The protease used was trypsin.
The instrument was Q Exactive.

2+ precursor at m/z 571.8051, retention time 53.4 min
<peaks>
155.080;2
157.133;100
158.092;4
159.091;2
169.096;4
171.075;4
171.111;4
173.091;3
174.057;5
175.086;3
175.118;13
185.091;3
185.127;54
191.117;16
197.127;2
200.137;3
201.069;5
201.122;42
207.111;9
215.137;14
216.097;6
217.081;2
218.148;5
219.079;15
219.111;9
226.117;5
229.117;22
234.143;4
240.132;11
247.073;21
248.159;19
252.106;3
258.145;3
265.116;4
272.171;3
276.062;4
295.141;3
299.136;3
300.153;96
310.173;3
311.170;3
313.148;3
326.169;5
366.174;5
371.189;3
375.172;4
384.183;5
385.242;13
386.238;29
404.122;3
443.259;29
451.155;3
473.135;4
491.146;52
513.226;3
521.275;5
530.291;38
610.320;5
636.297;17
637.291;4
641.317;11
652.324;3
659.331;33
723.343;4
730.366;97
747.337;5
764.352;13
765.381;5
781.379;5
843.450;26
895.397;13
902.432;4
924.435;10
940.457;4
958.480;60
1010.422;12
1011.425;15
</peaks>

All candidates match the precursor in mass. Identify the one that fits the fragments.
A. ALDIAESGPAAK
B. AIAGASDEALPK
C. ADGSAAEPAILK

A - ALDIAESGPAAK. For the b and y ions, the match counts are 10 for A, 2 for B and 0 for C.

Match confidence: 99%
What each peak is: 157.133: a2 | 730.366: y8 | 300.153: b3 | 958.480: y10 | 185.127: b2 | 201.122: y2-NH3 | 530.291: y6 | 659.331: y7 | 443.259: y5 | 386.238: y4 | 843.450: y9 | 229.117: int LD | 641.317: y7-H2O | 240.132: int PAA | 218.148: y2 | 226.117: int GPA | 169.096: int PA | 313.148: int SGPA | 200.137: y2-H2O | 217.081: int ES | 155.080: int GP